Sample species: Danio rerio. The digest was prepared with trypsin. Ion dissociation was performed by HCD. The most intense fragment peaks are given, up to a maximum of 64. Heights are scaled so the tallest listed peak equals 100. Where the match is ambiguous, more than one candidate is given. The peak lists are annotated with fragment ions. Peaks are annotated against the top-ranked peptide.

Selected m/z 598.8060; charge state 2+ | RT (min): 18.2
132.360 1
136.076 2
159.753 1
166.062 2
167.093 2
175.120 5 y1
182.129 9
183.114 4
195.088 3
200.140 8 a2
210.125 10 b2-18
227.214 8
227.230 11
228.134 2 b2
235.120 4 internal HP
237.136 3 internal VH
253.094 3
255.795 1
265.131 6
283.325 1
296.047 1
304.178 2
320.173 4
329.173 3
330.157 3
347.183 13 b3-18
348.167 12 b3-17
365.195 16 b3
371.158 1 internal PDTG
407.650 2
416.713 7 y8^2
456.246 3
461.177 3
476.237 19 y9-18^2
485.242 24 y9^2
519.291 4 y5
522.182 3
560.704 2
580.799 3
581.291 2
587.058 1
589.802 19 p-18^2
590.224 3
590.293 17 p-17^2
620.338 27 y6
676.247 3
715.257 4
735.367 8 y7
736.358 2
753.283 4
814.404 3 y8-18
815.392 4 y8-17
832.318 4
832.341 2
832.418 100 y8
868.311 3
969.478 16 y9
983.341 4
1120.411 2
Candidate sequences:
1) QVHPDTGISSR (0.99)
Monoisotopic mass: 1195.5945 Da
Share of listed intensity explained: 74%
Bonds covered: 6 of 10
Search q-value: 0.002
Organism: Danio rerio
Observed mass: 1195.597 Da